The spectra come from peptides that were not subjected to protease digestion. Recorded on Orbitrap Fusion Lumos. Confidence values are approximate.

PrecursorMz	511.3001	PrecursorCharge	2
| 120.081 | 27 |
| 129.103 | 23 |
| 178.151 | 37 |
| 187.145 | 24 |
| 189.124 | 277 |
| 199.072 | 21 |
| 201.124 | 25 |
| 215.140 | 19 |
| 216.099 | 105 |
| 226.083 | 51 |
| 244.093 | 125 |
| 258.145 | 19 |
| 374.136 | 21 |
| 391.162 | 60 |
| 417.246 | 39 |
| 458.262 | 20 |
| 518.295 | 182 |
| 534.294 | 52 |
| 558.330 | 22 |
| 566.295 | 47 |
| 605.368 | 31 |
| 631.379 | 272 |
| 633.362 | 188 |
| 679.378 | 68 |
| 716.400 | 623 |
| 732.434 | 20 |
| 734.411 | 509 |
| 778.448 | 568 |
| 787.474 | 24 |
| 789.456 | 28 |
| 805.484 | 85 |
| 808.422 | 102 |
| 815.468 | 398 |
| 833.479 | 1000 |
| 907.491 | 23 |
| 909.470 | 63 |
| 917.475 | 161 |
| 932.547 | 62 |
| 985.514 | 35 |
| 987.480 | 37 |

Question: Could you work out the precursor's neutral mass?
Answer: 1020.586 Da, i.e. (m/z − 1.00728) × 2.

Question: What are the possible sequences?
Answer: KEYLVTVVA
Match confidence: 99%
Runners-up: none

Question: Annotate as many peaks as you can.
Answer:
mz,ion
189.124,y2
258.145,b2
534.294,b4
633.362,b5
734.411,b6
833.479,b7
417.246,b7^2
932.547,b8
716.400,b6-H2O
815.468,b7-H2O
458.262,b8-NH3^2
605.368,a5
805.484,a7
201.124,internal-VT
Another precursor seems to contribute: NEFLTREL/2 at m/z 511.27, with b2 244.093, b3 391.162, y4 518.295, y5 631.379, y6 778.448, y7 907.491